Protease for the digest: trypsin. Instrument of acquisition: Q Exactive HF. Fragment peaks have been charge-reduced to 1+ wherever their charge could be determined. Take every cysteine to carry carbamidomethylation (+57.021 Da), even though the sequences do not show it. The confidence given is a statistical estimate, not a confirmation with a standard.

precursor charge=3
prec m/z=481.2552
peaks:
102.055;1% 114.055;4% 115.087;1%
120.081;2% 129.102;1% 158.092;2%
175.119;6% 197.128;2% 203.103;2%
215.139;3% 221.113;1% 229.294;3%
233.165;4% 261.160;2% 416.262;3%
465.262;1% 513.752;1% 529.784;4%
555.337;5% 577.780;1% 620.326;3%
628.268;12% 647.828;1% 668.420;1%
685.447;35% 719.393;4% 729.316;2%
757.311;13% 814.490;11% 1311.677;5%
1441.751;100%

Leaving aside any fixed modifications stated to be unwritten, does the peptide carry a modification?
Yes, report acetylation on the N-terminus.

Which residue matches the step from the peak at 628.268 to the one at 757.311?
With a residue mass of 129.043, glutamate (E) matches the gap of 129.043.

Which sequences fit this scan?
[+42.0106]-ANREDEIRQLR
Estimated confidence: high, 99%

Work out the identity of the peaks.
175.12 = y1; 416.26 = y3; 685.45 = y5; 814.49 = y6; 465.26 = y7++; 529.78 = y8++; 114.06 = b1; 628.27 = b5; 757.31 = b6; 513.75 = b8++; 577.78 = b9++; 158.09 = y1-NH3; 555.34 = y4-NH3; 668.42 = y5-NH3; 1311.68 = y10-NH3; 729.32 = a6; 1441.75 = prec; 102.06 = immonium E

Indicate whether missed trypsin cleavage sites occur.
Missed after R3 and R8; count 2.